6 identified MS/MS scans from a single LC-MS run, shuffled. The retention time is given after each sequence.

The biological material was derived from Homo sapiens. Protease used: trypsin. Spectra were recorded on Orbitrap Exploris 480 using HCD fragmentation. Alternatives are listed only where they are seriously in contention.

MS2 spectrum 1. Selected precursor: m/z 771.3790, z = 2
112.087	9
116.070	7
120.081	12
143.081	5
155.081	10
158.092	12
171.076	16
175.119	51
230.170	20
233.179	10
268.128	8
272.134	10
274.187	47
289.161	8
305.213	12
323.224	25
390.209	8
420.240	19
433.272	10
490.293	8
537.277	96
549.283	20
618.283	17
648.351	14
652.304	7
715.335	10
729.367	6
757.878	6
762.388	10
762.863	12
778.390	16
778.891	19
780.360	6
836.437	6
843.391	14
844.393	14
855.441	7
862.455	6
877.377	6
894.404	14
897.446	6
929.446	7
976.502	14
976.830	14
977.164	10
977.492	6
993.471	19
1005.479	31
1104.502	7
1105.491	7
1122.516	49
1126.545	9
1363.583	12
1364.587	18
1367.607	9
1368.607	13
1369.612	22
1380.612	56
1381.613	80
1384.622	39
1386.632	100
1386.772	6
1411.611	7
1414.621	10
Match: (tmtpro)-DEVNQDFTNR (confidence 99%)
Fragment assignments: 537.277 (y4), 175.119 (y1), 1122.516 (y9), 1005.479 (b6), 549.283 (b2), 420.240 (b1), 993.471 (y8), 648.351 (b3), 894.404 (y7), 762.863 (parent-NH3++), 158.092 (y1-NH3), 305.213 (whole tag), 120.081 (F immonium), 762.388 (b4), 272.134 (y2-NH3), 112.087 (R-NH3 immonium), 289.161 (y2), 390.209 (y3), 1105.491 (y9-NH3), 652.304 (y5), 1104.502 (y9-H2O), 877.377 (y7-NH3), 780.360 (y6)
tR = 44.3 min

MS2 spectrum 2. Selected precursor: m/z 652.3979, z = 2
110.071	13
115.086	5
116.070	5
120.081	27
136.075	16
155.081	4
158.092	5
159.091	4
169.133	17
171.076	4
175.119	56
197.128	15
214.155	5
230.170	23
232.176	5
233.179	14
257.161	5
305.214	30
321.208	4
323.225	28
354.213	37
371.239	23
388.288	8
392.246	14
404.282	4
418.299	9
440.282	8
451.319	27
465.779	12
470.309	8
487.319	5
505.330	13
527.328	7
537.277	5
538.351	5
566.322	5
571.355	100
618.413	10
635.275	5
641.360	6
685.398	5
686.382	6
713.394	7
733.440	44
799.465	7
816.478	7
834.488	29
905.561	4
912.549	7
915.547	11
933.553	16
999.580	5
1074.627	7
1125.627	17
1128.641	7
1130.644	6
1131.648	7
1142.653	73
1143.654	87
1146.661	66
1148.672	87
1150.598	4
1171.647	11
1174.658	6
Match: (tmtpro)-SLLDTVPVR (confidence 99%)
Fragment assignments: 571.355 (y5), 175.119 (y1), 733.440 (b4), 354.213 (y3-NH3), 305.214 (whole tag), 834.488 (b5), 371.239 (y3), 933.553 (b6), 392.246 (b1), 505.330 (b2), 915.547 (b6-H2O), 618.413 (b3), 470.309 (y4), 816.478 (b5-H2O), 912.549 (y8), 799.465 (y7), 686.382 (y6), 257.161 (y2-NH3), 487.319 (b2-H2O), 158.092 (y1-NH3), 905.561 (a6)
tR = 78.8 min

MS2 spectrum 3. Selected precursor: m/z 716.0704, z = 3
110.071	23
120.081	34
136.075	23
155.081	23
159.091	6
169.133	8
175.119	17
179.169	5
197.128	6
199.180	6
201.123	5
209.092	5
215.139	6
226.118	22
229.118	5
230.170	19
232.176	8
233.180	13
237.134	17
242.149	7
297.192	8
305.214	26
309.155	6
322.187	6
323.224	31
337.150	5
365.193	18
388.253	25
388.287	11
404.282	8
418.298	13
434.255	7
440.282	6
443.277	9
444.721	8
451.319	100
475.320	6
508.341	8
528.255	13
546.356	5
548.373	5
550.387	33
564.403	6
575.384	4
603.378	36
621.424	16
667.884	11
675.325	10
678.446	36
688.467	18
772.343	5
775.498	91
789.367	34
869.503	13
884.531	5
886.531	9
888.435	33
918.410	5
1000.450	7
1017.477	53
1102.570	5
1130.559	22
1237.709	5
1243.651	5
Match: VHQYFNVELIQPGAVK(tmtpro) (confidence 99%)
Fragment assignments: 451.319 (y1), 775.498 (y5), 1017.477 (b8), 678.446 (y4), 789.367 (b6), 120.081 (F immonium), 888.435 (b7), 550.387 (y2), 305.214 (whole tag), 388.253 (y5++), 110.071 (H immonium), 155.081 (PG internal), 136.075 (Y immonium), 226.118 (QP internal), 1130.559 (b9), 365.193 (b3), 237.134 (b2), 621.424 (y3), 528.255 (b4), 675.325 (b5), 886.531 (y6-NH3), 444.721 (b7++), 1000.450 (b8-NH3), 242.149 (IQ internal), 1102.570 (a9), 1243.651 (b10), 229.118 (VE internal), 772.343 (b6-NH3), 201.123 (VE-CO internal)
tR = 81.7 min

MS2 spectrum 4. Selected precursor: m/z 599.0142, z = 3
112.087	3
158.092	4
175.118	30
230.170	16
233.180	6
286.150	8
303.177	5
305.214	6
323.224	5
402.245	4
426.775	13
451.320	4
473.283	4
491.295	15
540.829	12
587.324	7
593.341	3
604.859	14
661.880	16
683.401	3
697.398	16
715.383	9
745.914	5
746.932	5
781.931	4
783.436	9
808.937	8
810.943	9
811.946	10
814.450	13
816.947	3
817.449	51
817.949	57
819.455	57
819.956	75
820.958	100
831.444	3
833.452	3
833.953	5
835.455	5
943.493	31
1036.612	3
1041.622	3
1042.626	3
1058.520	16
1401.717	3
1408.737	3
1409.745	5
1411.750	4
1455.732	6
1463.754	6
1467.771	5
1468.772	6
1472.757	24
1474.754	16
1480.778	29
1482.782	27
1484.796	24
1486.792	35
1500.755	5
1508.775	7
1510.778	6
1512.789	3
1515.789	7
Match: (tmtpro)-K(tmtpro)DEVQNAVQR (confidence 99%)
Fragment assignments: 943.493 (y8), 175.118 (y1), 697.398 (b7++), 661.880 (b6++), 1058.520 (y9), 491.295 (b3++), 604.859 (b5++), 814.450 (y7), 426.775 (b2++), 540.829 (b4++), 715.383 (y6), 286.150 (y2-NH3), 587.324 (y5), 305.214 (whole tag), 746.932 (b8++), 303.177 (y2), 473.283 (y4), 158.092 (y1-NH3), 402.245 (y3), 112.087 (R-NH3 immonium), 593.341 (parent-NH3+++)
tR = 41.1 min

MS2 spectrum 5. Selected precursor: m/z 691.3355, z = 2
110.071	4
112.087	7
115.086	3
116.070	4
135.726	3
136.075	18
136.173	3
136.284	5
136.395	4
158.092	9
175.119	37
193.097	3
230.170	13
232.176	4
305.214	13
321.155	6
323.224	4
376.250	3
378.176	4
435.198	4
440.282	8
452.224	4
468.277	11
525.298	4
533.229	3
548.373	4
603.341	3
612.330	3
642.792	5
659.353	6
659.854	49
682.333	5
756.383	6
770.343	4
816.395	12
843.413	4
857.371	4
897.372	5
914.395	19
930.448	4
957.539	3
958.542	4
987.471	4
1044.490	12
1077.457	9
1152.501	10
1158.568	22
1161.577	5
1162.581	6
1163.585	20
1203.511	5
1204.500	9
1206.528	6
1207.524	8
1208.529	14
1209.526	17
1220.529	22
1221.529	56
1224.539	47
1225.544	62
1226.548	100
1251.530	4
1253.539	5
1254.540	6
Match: (tmtpro)-YGSGSSSGGYR (confidence 99%)
Fragment assignments: 175.119 (y1), 914.395 (y10), 136.075 (Y immonium), 305.214 (whole tag), 1044.490 (b9), 468.277 (b1), 158.092 (y1-NH3), 440.282 (a1), 112.087 (R-NH3 immonium), 756.383 (b5), 321.155 (y2-NH3), 682.333 (parent-H2O++), 897.372 (y10-NH3), 525.298 (b2), 930.448 (b7), 452.224 (y4), 843.413 (b6), 987.471 (b8), 435.198 (y4-NH3), 378.176 (y3-NH3), 770.343 (y8), 857.371 (y9), 612.330 (b3)
tR = 29.8 min

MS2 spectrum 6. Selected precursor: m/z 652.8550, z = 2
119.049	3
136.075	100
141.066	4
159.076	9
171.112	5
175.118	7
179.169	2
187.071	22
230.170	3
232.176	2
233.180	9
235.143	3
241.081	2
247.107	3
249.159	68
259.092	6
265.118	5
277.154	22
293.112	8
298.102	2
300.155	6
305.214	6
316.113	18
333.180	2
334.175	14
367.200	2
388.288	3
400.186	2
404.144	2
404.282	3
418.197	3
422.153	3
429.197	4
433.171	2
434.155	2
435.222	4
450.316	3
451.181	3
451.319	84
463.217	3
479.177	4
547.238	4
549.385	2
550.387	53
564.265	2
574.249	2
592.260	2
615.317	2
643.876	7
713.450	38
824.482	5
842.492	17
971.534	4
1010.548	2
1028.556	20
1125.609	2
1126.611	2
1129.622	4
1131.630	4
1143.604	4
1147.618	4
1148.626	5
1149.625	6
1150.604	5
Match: YLGEEYVK(tmtpro) (confidence 99%)
Fragment assignments: 136.075 (Y immonium), 451.319 (y1), 249.159 (a2), 550.387 (y2), 713.450 (y3), 187.071 (GE internal), 277.154 (b2), 1028.556 (y6), 316.113 (GEE internal), 842.492 (y4), 334.175 (b3), 159.076 (GE-CO internal), 293.112 (EY internal), 259.092 (EE internal), 305.214 (whole tag), 300.155 (LGE internal), 824.482 (y4-H2O), 265.118 (EY-CO internal), 171.112 (LG internal), 479.177 (GEEY internal), 429.197 (LGEE internal), 435.222 (a4), 971.534 (y5), 463.217 (b4), 422.153 (EEY internal), 592.260 (b5), 404.144 (EEY-H2O internal), 298.102 (GEE-H2O internal), 241.081 (EE-H2O internal), 564.265 (a5), 1010.548 (y6-H2O), 574.249 (b5-H2O)
tR = 59.9 min